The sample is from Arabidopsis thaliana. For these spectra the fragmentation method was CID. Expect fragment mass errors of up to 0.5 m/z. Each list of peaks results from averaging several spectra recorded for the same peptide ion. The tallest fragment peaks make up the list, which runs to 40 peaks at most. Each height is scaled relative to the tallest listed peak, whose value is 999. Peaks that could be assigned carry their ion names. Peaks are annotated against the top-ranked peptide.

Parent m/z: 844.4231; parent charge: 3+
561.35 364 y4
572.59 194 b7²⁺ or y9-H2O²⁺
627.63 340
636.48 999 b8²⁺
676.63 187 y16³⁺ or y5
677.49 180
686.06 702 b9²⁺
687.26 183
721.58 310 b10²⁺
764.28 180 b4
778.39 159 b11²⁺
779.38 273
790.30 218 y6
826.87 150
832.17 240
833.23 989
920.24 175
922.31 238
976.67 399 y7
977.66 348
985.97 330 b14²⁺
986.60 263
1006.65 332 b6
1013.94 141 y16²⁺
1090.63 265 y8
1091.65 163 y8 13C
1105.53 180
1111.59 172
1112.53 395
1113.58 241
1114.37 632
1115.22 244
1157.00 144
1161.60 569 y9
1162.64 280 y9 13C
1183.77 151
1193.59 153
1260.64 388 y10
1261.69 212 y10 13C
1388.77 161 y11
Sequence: [+304.2054]-TVC[+57.0215]VNQHQVANWNDIC[+57.0215]LR
Confidence in the match: very high
Mods: an iTRAQ 8-plex tag on the N-terminus, carbamidomethylation on C3 and carbamidomethylation on C16
Formula: C100[13C]7H171N34[15N]O32S2
Share of listed intensity explained: 54%